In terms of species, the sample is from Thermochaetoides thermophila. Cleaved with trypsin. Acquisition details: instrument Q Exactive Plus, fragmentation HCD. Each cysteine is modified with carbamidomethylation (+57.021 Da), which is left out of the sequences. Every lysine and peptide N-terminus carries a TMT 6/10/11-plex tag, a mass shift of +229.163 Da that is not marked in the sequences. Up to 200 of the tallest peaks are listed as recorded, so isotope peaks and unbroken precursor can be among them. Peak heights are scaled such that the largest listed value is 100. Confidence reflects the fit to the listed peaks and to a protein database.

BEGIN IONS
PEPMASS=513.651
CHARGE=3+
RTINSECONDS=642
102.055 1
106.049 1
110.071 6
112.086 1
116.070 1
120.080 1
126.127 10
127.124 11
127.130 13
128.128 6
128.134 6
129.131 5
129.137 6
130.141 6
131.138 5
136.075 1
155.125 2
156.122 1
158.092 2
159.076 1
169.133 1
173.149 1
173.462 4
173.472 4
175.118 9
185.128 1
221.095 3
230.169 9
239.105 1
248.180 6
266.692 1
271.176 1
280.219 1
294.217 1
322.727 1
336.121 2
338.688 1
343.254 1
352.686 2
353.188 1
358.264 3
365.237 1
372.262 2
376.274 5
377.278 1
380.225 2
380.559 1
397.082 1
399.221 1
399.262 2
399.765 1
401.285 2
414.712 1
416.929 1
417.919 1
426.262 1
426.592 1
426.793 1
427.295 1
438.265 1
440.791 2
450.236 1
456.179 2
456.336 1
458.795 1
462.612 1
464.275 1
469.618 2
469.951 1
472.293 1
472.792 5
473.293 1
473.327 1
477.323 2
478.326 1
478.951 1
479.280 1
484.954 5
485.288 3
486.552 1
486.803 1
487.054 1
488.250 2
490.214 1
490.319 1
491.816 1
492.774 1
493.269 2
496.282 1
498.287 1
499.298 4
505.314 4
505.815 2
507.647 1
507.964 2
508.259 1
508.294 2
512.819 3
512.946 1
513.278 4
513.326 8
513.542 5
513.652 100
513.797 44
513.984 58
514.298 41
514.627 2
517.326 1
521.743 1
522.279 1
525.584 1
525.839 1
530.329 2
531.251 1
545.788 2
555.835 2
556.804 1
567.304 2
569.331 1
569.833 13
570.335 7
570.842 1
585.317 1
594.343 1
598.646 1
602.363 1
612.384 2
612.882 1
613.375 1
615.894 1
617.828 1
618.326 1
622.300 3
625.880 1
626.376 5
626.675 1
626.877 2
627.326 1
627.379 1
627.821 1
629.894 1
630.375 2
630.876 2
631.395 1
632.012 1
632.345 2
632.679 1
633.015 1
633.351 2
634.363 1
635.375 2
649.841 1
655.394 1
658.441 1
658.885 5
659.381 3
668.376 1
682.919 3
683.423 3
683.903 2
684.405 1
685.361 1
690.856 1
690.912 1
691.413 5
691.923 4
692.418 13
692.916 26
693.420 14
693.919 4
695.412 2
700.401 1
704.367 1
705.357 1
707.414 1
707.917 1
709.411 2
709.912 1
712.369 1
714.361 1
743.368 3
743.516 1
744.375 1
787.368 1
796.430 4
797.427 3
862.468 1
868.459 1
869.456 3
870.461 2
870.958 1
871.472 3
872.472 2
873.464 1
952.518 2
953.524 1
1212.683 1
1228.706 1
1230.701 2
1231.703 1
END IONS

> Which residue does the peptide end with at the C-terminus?
R = arginine.

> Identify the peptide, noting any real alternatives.
KGVHEEILR (99%)

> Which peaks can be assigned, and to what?
E immonium (102.055), H immonium (110.071), R-NH3 immonium (112.086), tag reporter (126.127), tag reporter (127.124), tag reporter (127.130), tag reporter (128.128), tag reporter (128.134), tag reporter (129.131), tag reporter (129.137), tag reporter (130.141), tag reporter (131.138), y1-NH3 (158.092), y1 (175.118), tag ion (230.169), y2-NH3 (271.176), b1^2+ (294.217), b2^2+ (322.727), b3^2+ (372.262), y3 (401.285), b4^2+ (440.791), b5^2+ (505.314), b5^2+ M+1 (505.815), p-H2O^3+ (507.647), p^3+ (513.652), p^3+ M+1 (513.984), y4 (530.329), b6^2+ (569.833), b6^2+ M+1 (570.335), b6^2+ M+2 (570.842), b7^2+ (626.376), b7^2+ M+1 (626.877), b7^2+ M+2 (627.379), b8^2+ (682.919), b8^2+ M+1 (683.423), b3 (743.516), y6 (796.430), y6 M+1 (797.427), y8 (952.518), y8 M+1 (953.524)

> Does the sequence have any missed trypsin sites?
The missed-cleavage count is 1, with no cut after K1.